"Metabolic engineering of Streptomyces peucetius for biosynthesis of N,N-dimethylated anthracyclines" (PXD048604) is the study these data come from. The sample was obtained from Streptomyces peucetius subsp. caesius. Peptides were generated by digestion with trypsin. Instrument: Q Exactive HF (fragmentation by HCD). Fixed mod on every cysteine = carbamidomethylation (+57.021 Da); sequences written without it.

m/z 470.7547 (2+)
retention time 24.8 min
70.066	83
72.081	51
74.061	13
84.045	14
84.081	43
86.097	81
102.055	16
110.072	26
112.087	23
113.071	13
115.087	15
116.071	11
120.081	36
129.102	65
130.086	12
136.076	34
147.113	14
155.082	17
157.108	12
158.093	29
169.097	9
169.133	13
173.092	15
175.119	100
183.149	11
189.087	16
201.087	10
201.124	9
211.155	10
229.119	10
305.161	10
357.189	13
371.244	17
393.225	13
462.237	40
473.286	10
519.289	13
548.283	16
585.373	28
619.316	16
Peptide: RVYEAFR - good, 95%
Modified residues: none | Elemental formula: C43H65N13O11 | Monoisotopic mass: 939.4926 Da | Error: +2.3 ppm | Backbone bonds with an ion: 3 of 6
Matched peaks: Imm-V 72.081; Imm-E-H2O 84.045; Imm-E 102.055; Imm-R-NH3 112.087; Imm-F 120.081; Imm-Y 136.076; y1-H2O+ 157.108; y1-NH3+ 158.093; y1+ 175.119; y2-NH3+ 305.161; y3+ 393.225; parent-NH3++ 462.237; b4+ 548.283; b5+ 619.316